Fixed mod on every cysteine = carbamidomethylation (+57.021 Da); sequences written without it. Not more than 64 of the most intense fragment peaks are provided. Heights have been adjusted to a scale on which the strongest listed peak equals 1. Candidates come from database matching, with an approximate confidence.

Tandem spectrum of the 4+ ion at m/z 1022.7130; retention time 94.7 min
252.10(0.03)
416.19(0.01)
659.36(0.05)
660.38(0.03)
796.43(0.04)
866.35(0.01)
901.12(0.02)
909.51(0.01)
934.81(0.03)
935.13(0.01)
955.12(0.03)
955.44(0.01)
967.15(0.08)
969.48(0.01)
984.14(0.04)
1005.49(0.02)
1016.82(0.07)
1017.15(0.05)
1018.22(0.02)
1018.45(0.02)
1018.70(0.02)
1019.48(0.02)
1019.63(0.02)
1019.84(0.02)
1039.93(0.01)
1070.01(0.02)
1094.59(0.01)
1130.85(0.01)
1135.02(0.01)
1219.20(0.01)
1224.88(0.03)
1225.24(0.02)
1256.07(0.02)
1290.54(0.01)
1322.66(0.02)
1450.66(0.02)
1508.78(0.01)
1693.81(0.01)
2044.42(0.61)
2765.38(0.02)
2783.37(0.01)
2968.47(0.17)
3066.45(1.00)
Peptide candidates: {"ATENPADNAAHKDDQGNAEEQSTANADNNGQIHPGASTVK": 0.90}
PTMs: none
Calculated monoisotopic mass: 4086.8136 Da
Mass error: +2.3 ppm
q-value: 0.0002
Measured neutral mass: 4086.823 Da
Assigned peaks: y(7) 659.36, y(8) 796.43, b(9)-H2O 866.35, y(9) 909.51, y(20) 2+ 1005.49, p-H2O 4+ 1018.22, p-NH3 4+ 1018.45, p-NH3 4+ isotope 1018.70, b(20) 2+ 1039.93, y(21) 2+ 1070.01, y(11) 1094.59, y(36) 3+ 1224.88, b(25) 2+ 1290.54, y(13) 1322.66, y(17) 1693.81

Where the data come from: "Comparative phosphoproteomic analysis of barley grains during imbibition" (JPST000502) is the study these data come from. Sample details: organism: Hordeum vulgare; strain: Golden Promise; material: embryo; extract: phosphopeptide enrichment (HAMMOC, titania). Enzyme: trypsin. Spectra from TripleTOF 5600.